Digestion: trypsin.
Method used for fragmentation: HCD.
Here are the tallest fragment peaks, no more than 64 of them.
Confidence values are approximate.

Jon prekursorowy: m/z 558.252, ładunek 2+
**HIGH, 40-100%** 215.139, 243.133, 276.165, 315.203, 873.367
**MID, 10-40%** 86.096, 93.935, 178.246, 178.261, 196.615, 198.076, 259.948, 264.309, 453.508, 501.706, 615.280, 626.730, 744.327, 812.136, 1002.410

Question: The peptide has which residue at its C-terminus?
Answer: Arginine (R)

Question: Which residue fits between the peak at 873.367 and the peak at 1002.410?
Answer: The two peaks differ by 129.043; this matches glutamate (E), residue mass 129.043.

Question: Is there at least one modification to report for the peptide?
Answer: Negative.

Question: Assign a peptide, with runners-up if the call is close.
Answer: IEEESHDTR (very strong, 99%)

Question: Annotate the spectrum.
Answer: [(86.096, "L/I immonium"), (215.139, "a2"), (243.133, "b2"), (276.165, "y2"), (501.706, "y8²⁺"), (615.280, "y5"), (744.327, "y6"), (873.367, "y7"), (1002.410, "y8")]

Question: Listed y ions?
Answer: y2, y5, y6, y7 and y8.

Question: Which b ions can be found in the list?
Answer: b2.

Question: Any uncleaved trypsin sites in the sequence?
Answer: No.